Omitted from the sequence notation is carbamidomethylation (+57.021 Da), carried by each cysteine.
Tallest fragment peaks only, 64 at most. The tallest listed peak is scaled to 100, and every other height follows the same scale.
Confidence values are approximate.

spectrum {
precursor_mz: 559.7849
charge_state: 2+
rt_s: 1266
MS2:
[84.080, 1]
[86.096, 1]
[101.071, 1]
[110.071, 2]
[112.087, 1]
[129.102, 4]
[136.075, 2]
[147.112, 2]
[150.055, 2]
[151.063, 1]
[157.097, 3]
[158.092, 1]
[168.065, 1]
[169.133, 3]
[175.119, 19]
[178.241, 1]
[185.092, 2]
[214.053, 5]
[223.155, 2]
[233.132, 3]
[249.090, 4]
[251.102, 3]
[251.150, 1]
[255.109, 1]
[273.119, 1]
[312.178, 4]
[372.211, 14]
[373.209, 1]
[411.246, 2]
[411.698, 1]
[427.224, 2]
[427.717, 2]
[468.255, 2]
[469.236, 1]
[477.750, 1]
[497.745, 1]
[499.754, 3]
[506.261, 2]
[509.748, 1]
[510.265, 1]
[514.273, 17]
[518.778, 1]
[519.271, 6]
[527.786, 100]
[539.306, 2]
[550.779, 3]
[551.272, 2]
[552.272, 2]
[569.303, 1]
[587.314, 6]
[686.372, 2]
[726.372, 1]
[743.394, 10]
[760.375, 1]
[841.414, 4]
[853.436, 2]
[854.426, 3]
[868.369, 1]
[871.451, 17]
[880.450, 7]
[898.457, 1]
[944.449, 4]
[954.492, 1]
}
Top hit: M(+15.99)IDRPTVDR 0.90
Monoisotopic mass: 1117.5550 Da | Precursor mass error: +0.2 ppm | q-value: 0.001 | From protein: DNA primase (dnaG, A0AAD1BIS9)
Labelled peaks: 527.786: p-CH4SO++ | 175.119: y1+ | 372.211: y6++ | 880.450: b8-CH4SO+ | 587.314: y5+ | 841.414: y7-NH3+ | 944.449: b8+ | 550.779: p-H2O++ | 233.132: a2+ | 468.255: b4-CH4SO+ | 551.272: p-NH3++ | 112.087: immonium R-NH3 | 477.750: y8-NH3++ | 273.119: y2-NH3+ | 158.092: y1-NH3+ | 954.492: y8-NH3+ | 569.303: y5-H2O+ | 86.096: immonium L/I
Probably mixed in: TM(+15.99)QGFQVHR (2+, m/z 560.27): 249.090: b2+ | 312.178: y2+ | 411.246: y3+ | 539.306: y4+ | 686.372: y5+ | 743.394: y6+ | 871.451: y7+

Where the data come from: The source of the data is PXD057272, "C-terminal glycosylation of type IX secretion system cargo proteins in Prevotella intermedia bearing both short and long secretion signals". The biological source of the sample is Prevotella intermedia ATCC 25611 = DSM 20706. Recorded for this sample: strain: ATCC 25611; medium: brain-heart infusion and tryptic soy broth with hemin, vitamin K and cysteine; time: 24 h growth. Digestion of the proteins employed trypsin. These spectra were measured on Orbitrap Fusion Lumos.